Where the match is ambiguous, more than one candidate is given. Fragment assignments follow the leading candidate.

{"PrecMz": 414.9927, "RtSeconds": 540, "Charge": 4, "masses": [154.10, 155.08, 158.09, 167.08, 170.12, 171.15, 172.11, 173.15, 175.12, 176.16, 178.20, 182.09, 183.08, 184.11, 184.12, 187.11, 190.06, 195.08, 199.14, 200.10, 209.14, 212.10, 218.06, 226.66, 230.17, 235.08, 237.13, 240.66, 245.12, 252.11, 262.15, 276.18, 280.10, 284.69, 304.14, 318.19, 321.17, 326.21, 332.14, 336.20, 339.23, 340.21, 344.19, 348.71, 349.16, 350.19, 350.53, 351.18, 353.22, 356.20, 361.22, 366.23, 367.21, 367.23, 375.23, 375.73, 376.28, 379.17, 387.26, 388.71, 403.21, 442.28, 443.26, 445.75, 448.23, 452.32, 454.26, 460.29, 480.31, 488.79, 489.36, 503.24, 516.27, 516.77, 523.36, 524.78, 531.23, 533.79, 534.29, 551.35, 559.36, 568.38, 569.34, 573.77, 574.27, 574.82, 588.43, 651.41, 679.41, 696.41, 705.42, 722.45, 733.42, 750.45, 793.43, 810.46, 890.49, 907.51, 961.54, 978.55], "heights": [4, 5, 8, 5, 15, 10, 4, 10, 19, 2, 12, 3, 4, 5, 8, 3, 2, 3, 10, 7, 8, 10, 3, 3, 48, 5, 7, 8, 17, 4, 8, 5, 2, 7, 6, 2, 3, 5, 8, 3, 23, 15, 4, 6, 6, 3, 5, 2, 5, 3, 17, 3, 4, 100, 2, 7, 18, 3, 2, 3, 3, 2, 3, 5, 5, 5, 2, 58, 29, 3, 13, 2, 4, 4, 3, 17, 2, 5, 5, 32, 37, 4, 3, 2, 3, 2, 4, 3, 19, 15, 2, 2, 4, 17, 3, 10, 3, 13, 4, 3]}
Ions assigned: y1-NH3 = 158.09, internal-VV-CO = 171.15, y3-H2O(2+) = 172.11, y1 = 175.12, internal-PN-CO = 184.11, b1(2+) = 184.12, internal-VS = 187.11, internal-VV = 199.14, internal-AQ = 200.10, internal-HV-CO = 209.14, internal-PN = 212.10, cleaved tag = 230.17, internal-HV = 237.13, b2(2+) = 240.66, y2-NH3 = 245.12, internal-NH = 252.11, y2 = 262.15, b3(2+) = 276.18, internal-HVV = 336.20, a1 = 339.23, b4(2+) = 340.21, y3-NH3 = 344.19, y6(2+) = 348.71, internal-PNH = 349.16, internal-NHV = 351.18, y3 = 361.22, b5-NH3(2+) = 367.21, b1 = 367.23, b5(2+) = 375.73, y4-H2O = 442.28, y4-NH3 = 443.26, y8-NH3(2+) = 445.75, internal-PNHV = 448.23, a2 = 452.32, y8(2+) = 454.26, y4 = 460.29, b2 = 480.31, a3 = 523.36, b3 = 551.35, y5 = 559.36, a4 = 651.41, b4 = 679.41, y6 = 696.41, a5 = 722.45, b5-NH3 = 733.42, b5 = 750.45, y7-NH3 = 793.43, y7 = 810.46, y8-NH3 = 890.49, y8 = 907.51, b7 = 961.54, y9 = 978.55
Call: [TMT6plex]-HLAQAPNHVVVSR [near certain, 99%]
Modified residues: a TMT 6/10/11-plex tag on the N-terminus | Elemental formula: C70[13C]4H122N23[15N]O19 | Calculated mass: 1655.9423 Da | Precursor mass error: -0.3 ppm | Bonds covered: 12 of 12 | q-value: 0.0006 | Neutral mass: 1655.942 Da | Peptide ends: one end was not made by the enzyme

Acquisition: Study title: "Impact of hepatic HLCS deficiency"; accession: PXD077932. The sample was prepared from Mus musculus. Sample details: run type: fraction series; material: liver; genotype: Hlcs floxed; time: 24 h fasted; tmt mix: eGFP-injected control and iCre-injected Hlcs liver knockout; fraction: 1. Proteins were digested with trypsin. The mass spectrometer used was Orbitrap Fusion Lumos, with HCD as the fragmentation method.